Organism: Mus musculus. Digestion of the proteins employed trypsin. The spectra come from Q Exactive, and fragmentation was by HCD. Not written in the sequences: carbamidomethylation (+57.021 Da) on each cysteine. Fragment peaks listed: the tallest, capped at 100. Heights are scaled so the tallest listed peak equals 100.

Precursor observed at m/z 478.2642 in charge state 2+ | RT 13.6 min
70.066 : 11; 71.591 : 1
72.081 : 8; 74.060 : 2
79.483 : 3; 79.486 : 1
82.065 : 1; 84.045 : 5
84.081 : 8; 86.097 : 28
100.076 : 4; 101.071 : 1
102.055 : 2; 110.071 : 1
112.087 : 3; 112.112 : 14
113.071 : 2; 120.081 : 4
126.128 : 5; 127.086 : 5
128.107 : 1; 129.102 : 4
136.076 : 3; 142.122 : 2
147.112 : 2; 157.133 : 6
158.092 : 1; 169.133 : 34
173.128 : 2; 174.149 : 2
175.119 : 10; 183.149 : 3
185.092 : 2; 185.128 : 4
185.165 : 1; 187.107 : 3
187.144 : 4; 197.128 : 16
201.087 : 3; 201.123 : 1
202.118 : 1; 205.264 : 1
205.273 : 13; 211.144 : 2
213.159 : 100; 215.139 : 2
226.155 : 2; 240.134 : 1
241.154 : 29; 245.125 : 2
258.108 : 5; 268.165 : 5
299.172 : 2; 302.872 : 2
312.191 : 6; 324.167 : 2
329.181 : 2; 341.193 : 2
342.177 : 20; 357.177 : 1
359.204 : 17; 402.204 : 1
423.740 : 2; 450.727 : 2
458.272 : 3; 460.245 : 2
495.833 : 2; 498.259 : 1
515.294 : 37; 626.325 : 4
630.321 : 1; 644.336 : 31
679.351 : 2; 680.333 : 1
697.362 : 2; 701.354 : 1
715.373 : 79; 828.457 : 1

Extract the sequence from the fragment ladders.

In neutral form, the 2+ precursor at m/z 478.2642 has a mass of 954.514 Da.

Stepping through the y ions from the C-terminus, beginning from water plus a proton (19.018):
y1 175.119: +156.101 = R
y3 359.204: +184.085 = a gap that fits P + S (order open)
y4 458.272: +99.068 = V
y5 515.294: +57.022 = G
y6 644.336: +129.042 = E
y7 715.373: +71.037 = A
y8 828.457: +113.084 = L/I
Spacing between the final y ion and MH+: 127.06 = T with the terminal +26.02

We read the b series from the N-terminus, starting from a proton (1.007):
b? 241.154: +240.147 = an open gap
b? 312.191: +71.037 = A
b? 498.259: +186.068 = a gap that fits W, or A + D, or E + G (order open)

Together the steps give [+26.0157]-TLAEGV{184.085}R, with each open stretch written as its mass. I and L are not distinguished.

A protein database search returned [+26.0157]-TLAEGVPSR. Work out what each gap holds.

184.085: PS, 184.085 by calculation
Whole peptide: calculated 954.513 Da, measured 954.514.

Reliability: 85%
Labelled peaks:
  70.066 P immonium
  72.081 V immonium
  74.060 T immonium
  84.045 E-H2O immonium
  86.097 L/I immonium
  100.076 a1
  102.055 E immonium
  112.087 R-NH3 immonium
  157.133 internal LA-CO
  158.092 y1-NH3
  169.133 internal VP-CO
  175.119 y1
  185.092 internal PS
  185.128 internal LA
  197.128 internal VP
  201.087 internal AE
  213.159 a2
  241.154 b2
  245.125 y2-NH3
  258.108 internal AEG
  312.191 b3
  341.193 y3-H2O
  342.177 y3-NH3
  357.177 internal AEGV
  359.204 y3
  458.272 y4
  498.259 b5
  515.294 y5
  626.325 y6-H2O
  644.336 y6
  697.362 y7-H2O
  715.373 y7
  828.457 y8